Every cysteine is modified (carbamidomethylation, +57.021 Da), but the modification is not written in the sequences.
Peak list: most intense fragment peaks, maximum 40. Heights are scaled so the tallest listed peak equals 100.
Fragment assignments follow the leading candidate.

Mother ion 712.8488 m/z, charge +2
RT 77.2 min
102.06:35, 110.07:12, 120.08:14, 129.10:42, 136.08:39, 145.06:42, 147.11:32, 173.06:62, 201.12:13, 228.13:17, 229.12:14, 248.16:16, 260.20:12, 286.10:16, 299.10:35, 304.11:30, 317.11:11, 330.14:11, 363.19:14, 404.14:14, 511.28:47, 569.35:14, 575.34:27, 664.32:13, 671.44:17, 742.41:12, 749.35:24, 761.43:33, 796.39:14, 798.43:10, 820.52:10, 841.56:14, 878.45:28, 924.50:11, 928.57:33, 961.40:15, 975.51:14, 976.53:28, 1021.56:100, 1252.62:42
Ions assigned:
102.06  imm(E)
129.10  y1-H2O
136.08  imm(Y)
145.06  a1
147.11  y1
173.06  b1
248.16  y2
299.10  b3-H2O
317.11  b3
363.19  y3
404.14  b4
511.28  y9^2
575.34  y5
761.43  y7
924.50  y8
1021.56  y9
1252.62  y12
Hits:
1) (+43.01)-ESGSPYSVLVDTK - 0.99
Theoretical neutral mass: 1423.6831 Da
Share of listed intensity explained: 61%
Protein: Zinc finger protein 652 (ZNF652, Q9Y2D9)
Residues: 54-66
Protein's organism: Homo sapiens
Precursor neutral mass: 1423.683 Da

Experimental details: Biological source: Homo sapiens. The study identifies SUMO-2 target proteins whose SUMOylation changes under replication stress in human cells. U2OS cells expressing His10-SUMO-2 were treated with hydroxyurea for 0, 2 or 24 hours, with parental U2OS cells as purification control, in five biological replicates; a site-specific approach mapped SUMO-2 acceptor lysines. Recorded for this sample: strain: U2OS; extract: His10-SUMO-2 conjugate purification (denaturing). Cleavage enzyme: trypsin. Precursors were fragmented using HCD.